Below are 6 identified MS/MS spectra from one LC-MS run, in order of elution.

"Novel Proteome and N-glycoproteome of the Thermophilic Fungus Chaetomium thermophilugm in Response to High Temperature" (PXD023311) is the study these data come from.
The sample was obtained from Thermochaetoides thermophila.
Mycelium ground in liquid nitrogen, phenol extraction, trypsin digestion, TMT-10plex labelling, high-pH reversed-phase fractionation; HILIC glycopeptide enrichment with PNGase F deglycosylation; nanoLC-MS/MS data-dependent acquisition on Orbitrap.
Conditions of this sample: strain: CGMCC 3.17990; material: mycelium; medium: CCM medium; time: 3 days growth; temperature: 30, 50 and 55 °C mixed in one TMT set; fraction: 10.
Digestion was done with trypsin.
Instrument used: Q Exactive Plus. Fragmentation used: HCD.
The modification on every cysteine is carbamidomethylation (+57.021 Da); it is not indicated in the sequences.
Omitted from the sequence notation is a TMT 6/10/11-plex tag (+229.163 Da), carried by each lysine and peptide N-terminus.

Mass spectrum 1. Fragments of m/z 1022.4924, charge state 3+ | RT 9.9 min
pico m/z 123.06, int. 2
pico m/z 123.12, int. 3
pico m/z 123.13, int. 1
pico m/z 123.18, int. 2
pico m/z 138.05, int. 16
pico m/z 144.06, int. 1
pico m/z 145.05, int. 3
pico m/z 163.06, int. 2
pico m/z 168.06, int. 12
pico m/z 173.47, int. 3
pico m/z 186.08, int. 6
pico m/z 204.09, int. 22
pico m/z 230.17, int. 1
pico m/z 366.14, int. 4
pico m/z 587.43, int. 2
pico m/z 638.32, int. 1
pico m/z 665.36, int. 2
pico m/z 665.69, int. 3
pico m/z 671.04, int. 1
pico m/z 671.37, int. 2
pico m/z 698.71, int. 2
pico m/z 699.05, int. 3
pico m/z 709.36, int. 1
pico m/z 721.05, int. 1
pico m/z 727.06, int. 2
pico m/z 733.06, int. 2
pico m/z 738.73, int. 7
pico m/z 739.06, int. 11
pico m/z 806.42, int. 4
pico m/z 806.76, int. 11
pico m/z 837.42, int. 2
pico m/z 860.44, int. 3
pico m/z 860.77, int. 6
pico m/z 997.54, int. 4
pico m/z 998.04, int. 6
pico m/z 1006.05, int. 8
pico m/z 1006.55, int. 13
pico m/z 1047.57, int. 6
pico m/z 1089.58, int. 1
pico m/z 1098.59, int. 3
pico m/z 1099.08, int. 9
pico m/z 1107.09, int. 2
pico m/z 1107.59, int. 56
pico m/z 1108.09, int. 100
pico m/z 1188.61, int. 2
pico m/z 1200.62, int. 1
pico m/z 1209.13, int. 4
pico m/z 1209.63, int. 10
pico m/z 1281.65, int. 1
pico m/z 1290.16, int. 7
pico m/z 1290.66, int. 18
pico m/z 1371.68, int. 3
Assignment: KVAN(HexNAc2Hex4)SSEQAGSYVGR (high, 90%)
Taxon: Chaetomium thermophilum
Peak identities: 138.05 (HexNAc fragment); 144.06 (HexNAc fragment); 168.06 (HexNAc-2H2O); 186.08 (HexNAc-H2O); 204.09 (HexNAc); 230.17 (tag ion); 366.14 (HexHexNAc); 587.43 (b1); 638.32 (y6); 671.04 (Y0³⁺); 671.37 (Y0³⁺+i); 709.36 (y7); 738.73 (Y1³⁺); 739.06 (Y1³⁺+i); 806.42 (Y2³⁺); 806.76 (Y2³⁺+i); 837.42 (y8); 860.44 (Y3³⁺); 860.77 (Y3³⁺+i); 1006.05 (Y0²⁺); 1006.55 (Y0²⁺+i); 1107.59 (Y1²⁺); 1108.09 (Y1²⁺+i); 1209.13 (Y2²⁺); 1209.63 (Y2²⁺+i); 1290.16 (Y3²⁺); 1290.66 (Y3²⁺+i)

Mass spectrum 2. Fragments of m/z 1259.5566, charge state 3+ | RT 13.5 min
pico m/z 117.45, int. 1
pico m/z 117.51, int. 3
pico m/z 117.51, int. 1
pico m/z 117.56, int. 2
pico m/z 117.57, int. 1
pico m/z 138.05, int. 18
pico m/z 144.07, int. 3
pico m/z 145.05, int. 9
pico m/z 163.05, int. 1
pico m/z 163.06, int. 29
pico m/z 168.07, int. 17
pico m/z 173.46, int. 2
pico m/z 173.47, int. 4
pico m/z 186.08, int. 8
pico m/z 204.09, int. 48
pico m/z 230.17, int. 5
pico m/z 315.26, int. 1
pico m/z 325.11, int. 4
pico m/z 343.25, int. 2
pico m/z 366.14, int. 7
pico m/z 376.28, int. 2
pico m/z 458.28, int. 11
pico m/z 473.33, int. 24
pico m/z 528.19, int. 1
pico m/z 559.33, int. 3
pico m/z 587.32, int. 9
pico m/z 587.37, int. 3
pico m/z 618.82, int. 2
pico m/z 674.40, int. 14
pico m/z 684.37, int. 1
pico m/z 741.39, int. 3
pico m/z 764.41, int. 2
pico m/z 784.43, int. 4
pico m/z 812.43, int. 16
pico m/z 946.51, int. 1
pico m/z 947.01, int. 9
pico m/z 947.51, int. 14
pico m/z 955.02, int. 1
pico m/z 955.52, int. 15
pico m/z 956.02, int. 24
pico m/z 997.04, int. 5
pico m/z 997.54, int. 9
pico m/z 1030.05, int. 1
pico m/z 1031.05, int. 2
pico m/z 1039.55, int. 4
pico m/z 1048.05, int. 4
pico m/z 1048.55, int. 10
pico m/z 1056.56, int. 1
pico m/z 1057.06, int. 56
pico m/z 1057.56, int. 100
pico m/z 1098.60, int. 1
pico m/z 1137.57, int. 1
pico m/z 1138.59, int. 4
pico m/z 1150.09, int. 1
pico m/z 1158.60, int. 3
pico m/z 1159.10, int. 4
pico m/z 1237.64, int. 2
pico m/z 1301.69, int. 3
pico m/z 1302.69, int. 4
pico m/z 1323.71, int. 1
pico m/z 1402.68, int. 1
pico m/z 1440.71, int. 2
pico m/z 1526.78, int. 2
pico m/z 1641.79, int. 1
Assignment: LDEPGAPNN(HexNAc2Hex9)VSNPK as its M+2 isotope (high, 90%)
Taxon: Chaetomium thermophilum
Peak identities: 138.05 (HexNAc fragment); 144.07 (HexNAc fragment); 168.07 (HexNAc-2H2O); 186.08 (HexNAc-H2O); 204.09 (HexNAc); 230.17 (tag ion); 315.26 (a1); 343.25 (b1); 366.14 (HexHexNAc); 376.28 (y1); 458.28 (b2); 473.33 (y2); 528.19 (Hex2HexNAc); 559.33 (a3); 587.32 (b3); 587.37 (y3); 674.40 (y4); 684.37 (b4); 741.39 (b5); 784.43 (a6); 812.43 (b6); 955.52 (Y0²⁺); 956.02 (Y0²⁺+i); 1057.06 (Y1²⁺); 1057.56 (Y1²⁺+i); 1098.60 (y8); 1137.57 (b9); 1158.60 (Y2²⁺); 1159.10 (Y2²⁺+i); 1323.71 (y11)

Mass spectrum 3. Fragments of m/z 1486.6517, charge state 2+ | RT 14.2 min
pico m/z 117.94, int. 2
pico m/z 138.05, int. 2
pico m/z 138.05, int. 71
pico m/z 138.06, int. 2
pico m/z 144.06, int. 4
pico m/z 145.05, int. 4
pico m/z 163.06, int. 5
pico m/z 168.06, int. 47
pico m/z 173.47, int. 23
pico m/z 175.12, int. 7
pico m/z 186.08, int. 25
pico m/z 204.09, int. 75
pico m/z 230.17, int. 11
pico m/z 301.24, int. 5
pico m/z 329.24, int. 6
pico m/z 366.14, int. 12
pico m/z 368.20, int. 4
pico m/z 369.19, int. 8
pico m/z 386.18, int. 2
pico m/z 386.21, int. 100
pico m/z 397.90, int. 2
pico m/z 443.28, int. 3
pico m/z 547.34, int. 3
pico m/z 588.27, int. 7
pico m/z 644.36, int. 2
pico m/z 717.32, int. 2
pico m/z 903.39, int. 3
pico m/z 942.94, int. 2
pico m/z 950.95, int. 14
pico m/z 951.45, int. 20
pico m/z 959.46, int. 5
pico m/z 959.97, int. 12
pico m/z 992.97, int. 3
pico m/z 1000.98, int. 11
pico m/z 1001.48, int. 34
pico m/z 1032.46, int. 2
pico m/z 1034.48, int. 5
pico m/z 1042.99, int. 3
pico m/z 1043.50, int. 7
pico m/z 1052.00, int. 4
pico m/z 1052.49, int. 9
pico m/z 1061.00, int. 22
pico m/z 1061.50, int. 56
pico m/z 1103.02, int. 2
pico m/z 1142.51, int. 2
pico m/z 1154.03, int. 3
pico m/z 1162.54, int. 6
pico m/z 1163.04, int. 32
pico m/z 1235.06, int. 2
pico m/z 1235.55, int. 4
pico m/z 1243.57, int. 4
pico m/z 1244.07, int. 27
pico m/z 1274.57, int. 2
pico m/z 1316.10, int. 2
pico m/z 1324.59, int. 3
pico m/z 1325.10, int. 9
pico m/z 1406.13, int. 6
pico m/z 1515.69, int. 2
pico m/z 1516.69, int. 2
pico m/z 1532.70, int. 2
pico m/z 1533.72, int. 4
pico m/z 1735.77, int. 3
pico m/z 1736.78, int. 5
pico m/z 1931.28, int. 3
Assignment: VNSN(HexNAc2Hex4)GSVQWESDPNR (high, 90%)
Taxon: Chaetomium thermophilum
Peak identities: 138.05 (HexNAc fragment); 144.06 (HexNAc fragment); 168.06 (HexNAc-2H2O); 175.12 (y1); 186.08 (HexNAc-H2O); 204.09 (HexNAc); 230.17 (tag ion); 301.24 (a1); 329.24 (b1); 366.14 (HexHexNAc); 368.20 (y3-H2O); 369.19 (y3-NH3); 386.21 (y3); 443.28 (b2); 588.27 (y5); 644.36 (b4); 717.32 (y6); 903.39 (y7); 959.46 (Y0²⁺); 1061.00 (Y1²⁺); 1162.54 (Y2²⁺); 1243.57 (Y3²⁺); 1274.57 (y11); 1324.59 (Y4²⁺); 1515.69 (b12-NH3); 1516.69 (b12-NH3+i); 1532.70 (b12); 1533.72 (b12+i)

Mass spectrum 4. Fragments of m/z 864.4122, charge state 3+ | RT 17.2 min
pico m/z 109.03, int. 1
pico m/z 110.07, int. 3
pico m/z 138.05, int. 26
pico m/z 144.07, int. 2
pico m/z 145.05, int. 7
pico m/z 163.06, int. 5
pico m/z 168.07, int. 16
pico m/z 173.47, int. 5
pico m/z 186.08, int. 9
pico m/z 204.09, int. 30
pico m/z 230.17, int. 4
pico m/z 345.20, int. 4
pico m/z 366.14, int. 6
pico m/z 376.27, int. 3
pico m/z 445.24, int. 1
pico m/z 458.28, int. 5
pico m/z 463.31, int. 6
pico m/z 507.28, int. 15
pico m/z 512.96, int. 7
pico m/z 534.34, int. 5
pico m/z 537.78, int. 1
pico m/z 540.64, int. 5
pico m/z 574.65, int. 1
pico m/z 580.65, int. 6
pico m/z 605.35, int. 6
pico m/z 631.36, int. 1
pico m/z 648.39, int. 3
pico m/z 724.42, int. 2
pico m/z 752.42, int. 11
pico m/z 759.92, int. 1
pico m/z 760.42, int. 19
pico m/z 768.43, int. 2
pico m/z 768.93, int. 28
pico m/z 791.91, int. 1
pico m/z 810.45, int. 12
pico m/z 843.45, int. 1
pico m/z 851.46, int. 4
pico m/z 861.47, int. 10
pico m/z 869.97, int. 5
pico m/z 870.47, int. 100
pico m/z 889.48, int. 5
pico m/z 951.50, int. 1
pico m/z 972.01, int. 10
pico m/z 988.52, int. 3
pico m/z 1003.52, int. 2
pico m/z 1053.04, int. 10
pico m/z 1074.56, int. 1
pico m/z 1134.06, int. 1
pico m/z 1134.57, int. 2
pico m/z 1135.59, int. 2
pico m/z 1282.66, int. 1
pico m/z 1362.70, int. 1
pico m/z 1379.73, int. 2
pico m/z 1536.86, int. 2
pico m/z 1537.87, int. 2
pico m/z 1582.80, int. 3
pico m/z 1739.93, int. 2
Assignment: DIFFHN(HexNAc2Hex4)ASK (high, 90%)
Taxon: Chaetomium thermophilum
Peak identities: 110.07 (Imm-H); 138.05 (HexNAc fragment); 144.07 (HexNAc fragment); 168.07 (HexNAc-2H2O); 186.08 (HexNAc-H2O); 204.09 (HexNAc); 230.17 (tag ion); 345.20 (b1); 366.14 (HexHexNAc); 376.27 (y1); 445.24 (b5²⁺); 458.28 (b2); 463.31 (y2); 512.96 (Y0³⁺); 534.34 (y3); 537.78 (b7²⁺); 580.65 (Y1³⁺); 605.35 (b3); 631.36 (y4-NH3); 648.39 (y4); 724.42 (a4); 752.42 (b4); 768.43 (y5-NH3); 768.93 (Y0²⁺); 870.47 (Y1²⁺); 889.48 (b5); 972.01 (Y2²⁺); 1003.52 (b6); 1053.04 (Y3²⁺); 1074.56 (b7); 1134.06 (Y4²⁺); 1134.57 (Y4²⁺+i); 1536.86 (Y0); 1537.87 (Y0+i); 1739.93 (Y1)

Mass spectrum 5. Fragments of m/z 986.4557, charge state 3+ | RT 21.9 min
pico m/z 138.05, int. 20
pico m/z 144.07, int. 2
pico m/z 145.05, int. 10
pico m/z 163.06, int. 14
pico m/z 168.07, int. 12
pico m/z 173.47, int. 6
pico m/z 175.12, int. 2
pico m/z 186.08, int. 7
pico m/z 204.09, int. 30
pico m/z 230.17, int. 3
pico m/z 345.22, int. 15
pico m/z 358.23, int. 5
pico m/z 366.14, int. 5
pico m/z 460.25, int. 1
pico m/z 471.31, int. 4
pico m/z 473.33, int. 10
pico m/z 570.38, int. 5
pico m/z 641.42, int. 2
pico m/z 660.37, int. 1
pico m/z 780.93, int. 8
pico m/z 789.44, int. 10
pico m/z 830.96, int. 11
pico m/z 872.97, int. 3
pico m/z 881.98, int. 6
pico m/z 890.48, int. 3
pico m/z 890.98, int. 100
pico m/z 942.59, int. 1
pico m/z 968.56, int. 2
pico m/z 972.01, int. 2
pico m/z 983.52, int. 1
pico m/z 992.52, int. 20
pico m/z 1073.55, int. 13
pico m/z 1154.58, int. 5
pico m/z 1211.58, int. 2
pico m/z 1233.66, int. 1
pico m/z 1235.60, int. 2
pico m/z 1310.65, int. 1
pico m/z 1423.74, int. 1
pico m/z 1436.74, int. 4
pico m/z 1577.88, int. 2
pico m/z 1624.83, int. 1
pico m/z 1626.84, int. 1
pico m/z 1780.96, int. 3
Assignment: QLVAN(HexNAc2Hex6)YSIDGLR as its M+1 isotope (high, 90%)
Taxon: Chaetomium thermophilum
Peak identities: 138.05 (HexNAc fragment); 144.07 (HexNAc fragment); 168.07 (HexNAc-2H2O); 175.12 (y1); 186.08 (HexNAc-H2O); 204.09 (HexNAc); 230.17 (tag ion); 345.22 (y3); 358.23 (b1); 366.14 (HexHexNAc); 460.25 (y4); 471.31 (b2); 570.38 (b3); 641.42 (b4); 660.37 (y6); 789.44 (Y0²⁺); 890.98 (Y1²⁺); 992.52 (Y2²⁺); 1073.55 (Y3²⁺); 1154.58 (Y4²⁺); 1233.66 (b9); 1235.60 (Y5²⁺); 1577.88 (Y0); 1780.96 (Y1)

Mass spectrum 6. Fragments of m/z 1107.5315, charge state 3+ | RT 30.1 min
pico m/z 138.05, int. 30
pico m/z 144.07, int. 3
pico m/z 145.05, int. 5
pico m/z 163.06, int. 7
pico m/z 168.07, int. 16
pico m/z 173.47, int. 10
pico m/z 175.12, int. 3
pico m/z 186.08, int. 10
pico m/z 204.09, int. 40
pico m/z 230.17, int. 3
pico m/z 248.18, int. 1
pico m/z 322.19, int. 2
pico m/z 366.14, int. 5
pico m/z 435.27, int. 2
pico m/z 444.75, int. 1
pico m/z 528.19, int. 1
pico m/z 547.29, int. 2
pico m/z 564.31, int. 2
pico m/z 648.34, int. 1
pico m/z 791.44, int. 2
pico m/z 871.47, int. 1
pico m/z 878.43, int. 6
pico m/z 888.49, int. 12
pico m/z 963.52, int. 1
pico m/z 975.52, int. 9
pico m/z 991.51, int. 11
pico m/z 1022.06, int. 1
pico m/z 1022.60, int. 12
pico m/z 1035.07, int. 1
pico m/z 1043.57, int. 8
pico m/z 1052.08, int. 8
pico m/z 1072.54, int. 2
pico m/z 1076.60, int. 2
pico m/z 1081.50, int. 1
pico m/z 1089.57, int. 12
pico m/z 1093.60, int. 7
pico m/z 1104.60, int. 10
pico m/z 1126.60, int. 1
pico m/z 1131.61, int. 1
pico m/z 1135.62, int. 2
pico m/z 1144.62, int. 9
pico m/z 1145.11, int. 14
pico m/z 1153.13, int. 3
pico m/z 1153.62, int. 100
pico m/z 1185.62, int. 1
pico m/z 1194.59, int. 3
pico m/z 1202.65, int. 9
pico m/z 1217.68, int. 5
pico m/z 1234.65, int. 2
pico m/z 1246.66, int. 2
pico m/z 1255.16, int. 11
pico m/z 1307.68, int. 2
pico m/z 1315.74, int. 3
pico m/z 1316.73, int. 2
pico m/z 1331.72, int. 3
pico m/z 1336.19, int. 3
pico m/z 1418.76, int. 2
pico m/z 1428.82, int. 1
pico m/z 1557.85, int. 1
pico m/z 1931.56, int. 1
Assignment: N(HexNAc2Hex5)TTELILNSPNIEIFR as its M+1 isotope (high, 90%)
Taxon: Chaetomium thermophilum
Peak identities: 138.05 (HexNAc fragment); 144.07 (HexNAc fragment); 168.07 (HexNAc-2H2O); 175.12 (y1); 186.08 (HexNAc-H2O); 204.09 (HexNAc); 230.17 (tag ion); 322.19 (y2); 366.14 (HexHexNAc); 435.27 (y3); 444.75 (y7²⁺); 528.19 (Hex2HexNAc); 564.31 (y4); 791.44 (y6); 871.47 (y7-NH3); 888.49 (y7); 975.52 (y8); 1052.08 (Y0²⁺); 1072.54 (y9-NH3); 1089.57 (y9); 1153.62 (Y1²⁺); 1185.62 (y10-NH3); 1202.65 (y10); 1255.16 (Y2²⁺); 1315.74 (y11); 1336.19 (Y3²⁺); 1428.82 (y12); 1557.85 (y13)